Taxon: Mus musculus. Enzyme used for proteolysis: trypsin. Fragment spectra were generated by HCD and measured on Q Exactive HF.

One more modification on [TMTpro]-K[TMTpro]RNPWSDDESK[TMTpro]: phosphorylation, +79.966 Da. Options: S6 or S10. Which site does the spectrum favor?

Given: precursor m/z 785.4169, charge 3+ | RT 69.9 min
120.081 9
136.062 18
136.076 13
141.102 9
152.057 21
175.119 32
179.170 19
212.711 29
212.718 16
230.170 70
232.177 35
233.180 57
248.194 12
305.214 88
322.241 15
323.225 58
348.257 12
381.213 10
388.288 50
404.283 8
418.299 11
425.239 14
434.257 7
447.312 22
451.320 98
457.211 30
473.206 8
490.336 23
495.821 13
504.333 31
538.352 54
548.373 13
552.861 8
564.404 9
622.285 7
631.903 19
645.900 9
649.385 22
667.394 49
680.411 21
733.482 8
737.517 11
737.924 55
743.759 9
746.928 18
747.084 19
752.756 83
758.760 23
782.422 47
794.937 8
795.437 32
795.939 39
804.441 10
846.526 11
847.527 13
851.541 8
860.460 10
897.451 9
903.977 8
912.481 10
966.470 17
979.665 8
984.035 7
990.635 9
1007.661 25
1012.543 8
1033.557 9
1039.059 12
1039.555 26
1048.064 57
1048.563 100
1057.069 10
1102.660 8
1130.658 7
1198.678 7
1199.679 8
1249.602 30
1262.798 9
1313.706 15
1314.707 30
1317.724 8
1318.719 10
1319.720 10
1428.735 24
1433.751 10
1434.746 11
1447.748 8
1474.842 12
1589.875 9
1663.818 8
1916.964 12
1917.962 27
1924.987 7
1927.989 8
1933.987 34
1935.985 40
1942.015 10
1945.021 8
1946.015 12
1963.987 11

Evidence: y2 at 538.352, y3 at 667.394 and y4 at 782.422. Fits S6. Does not fit S10. The peptide is [TMTpro]-K[TMTpro]RNPWS[Phospho]DDESK[TMTpro], with the modification on S6.

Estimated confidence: 99%
Peak annotations:
* 305.214 = cleaved tag
* 447.312 = b2²⁺
* 451.320 = y1
* 495.821 = b3-NH3²⁺
* 504.333 = b3²⁺
* 538.352 = y2
* 552.861 = b4²⁺
* 645.900 = b5²⁺
* 649.385 = y3-H2O
* 667.394 = y3
* 680.411 = b6-H3PO4²⁺
* 737.517 = b1
* 737.924 = b7-H3PO4²⁺
* 752.756 = precursor-H3PO4³⁺
* 782.422 = y4
* 795.437 = b8-H3PO4²⁺
* 795.939 = b8-H3PO4²⁺ 13C
* 897.451 = y5
* 966.470 = y6-H3PO4
* 979.665 = a3
* 990.635 = b3-NH3
* 1007.661 = b3
* 1249.602 = y8-H3PO4
* 1474.842 = b7-H3PO4
* 1589.875 = b8-H3PO4